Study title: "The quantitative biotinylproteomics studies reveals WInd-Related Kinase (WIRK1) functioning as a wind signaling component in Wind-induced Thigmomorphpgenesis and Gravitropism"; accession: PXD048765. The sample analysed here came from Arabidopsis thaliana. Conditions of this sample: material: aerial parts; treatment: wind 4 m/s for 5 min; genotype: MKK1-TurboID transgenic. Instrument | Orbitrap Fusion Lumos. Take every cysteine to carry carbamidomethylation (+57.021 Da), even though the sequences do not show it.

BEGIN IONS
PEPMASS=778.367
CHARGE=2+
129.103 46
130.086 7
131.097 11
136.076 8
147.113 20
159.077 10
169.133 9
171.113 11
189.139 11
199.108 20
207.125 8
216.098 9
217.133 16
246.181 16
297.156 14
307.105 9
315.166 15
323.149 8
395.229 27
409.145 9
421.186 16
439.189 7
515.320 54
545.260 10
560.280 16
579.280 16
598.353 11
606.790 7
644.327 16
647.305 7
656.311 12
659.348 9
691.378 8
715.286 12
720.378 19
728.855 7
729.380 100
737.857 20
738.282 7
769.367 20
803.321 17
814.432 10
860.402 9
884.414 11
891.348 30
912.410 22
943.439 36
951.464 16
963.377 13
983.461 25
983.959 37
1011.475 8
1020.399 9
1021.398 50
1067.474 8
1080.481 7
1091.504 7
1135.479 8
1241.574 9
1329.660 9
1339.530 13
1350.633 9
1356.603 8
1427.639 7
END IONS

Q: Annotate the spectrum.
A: 147.113 y(1); 246.181 y(2); 515.320 y(5); 912.410 y(8); 1011.475 y(9); 1241.574 y(11); 1356.603 y(12); 1427.639 y(13); 315.166 b(3); 545.260 b(5); 644.327 b(6); 860.402 b(8); 129.103 y(1)-H2O; 130.086 y(1)-NH3; 598.353 y(6)-H3PO4; 814.432 y(8)-H3PO4; 1329.660 y(13)-H3PO4; 297.156 b(3)-H2O; 943.439 b(9)-H3PO4; 606.790 b(12)-H3PO4²⁺; 729.380 prec-H3PO4²⁺; 769.367 prec-H2O²⁺; 171.113 int. AV; 199.108 int. PT

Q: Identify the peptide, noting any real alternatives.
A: KADTEVSET(+79.97)PTAVK 98%

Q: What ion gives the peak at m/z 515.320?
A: The annotation at m/z 515.320 is y(5), which stands for the last 5 residues (PTAVK), charge 1+.

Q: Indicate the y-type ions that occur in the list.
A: y1, y2, y5, y8, y9, y11, y12 and y13.